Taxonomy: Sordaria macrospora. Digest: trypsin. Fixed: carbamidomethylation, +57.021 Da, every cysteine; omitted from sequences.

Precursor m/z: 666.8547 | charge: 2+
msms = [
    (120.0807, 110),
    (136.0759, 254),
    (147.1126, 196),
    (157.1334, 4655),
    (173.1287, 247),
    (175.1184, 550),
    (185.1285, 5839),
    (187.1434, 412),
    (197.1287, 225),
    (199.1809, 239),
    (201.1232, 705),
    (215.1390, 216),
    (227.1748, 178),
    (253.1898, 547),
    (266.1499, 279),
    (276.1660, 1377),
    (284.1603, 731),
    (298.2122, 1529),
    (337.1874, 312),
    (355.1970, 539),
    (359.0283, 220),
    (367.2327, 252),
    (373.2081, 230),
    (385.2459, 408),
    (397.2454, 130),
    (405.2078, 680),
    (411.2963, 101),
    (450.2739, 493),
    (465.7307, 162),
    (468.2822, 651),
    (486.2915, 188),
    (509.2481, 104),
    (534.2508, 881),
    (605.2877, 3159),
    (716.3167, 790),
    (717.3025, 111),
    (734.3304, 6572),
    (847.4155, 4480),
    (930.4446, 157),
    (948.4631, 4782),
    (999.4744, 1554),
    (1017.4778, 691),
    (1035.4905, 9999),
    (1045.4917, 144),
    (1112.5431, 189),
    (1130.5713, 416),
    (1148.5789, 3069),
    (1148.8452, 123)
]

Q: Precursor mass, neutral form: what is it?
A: 1331.695 Da; that is (m/z − 1.00728) times 2.

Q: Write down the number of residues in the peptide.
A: It has 12 residues.

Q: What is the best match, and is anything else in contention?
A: ALLSTIEAEETR
Assignment confidence: 99%
Alternative assignments: none in contention

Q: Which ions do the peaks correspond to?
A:
* 175.1184 = y1
* 276.1660 = y2
* 405.2078 = y3
* 534.2508 = y4
* 605.2877 = y5
* 734.3304 = y6
* 847.4155 = y7
* 948.4631 = y8
* 1035.4905 = y9
* 1148.5789 = y10
* 185.1285 = b2
* 298.2122 = b3
* 385.2459 = b4
* 486.2915 = b5
* 716.3167 = y6-H2O
* 717.3025 = y6-NH3
* 930.4446 = y8-H2O
* 465.7307 = y8-H2O^2
* 1017.4778 = y9-H2O
* 509.2481 = y9-H2O^2
* 1130.5713 = y10-H2O
* 367.2327 = b4-H2O
* 468.2822 = b5-H2O
* 157.1334 = a2
* 173.1287 = int. LS-CO
* 187.1434 = int. TI-CO
* 197.1287 = int. TI-H2O
* 199.1809 = int. LL-CO
* 201.1232 = int. LS
* 215.1390 = int. TI
* 227.1748 = int. LL

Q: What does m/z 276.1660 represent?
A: m/z 276.1660, ion y2, the last 2 residues (TR), charge 1+.

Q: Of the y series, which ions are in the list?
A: y1, y2, y3, y4, y5, y6, y7, y8, y9 and y10.

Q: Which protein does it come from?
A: serine--tRNA ligase (SMACR_09365, A0A8S8ZKW8), residues 156 to 167.

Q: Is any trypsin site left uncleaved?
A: No.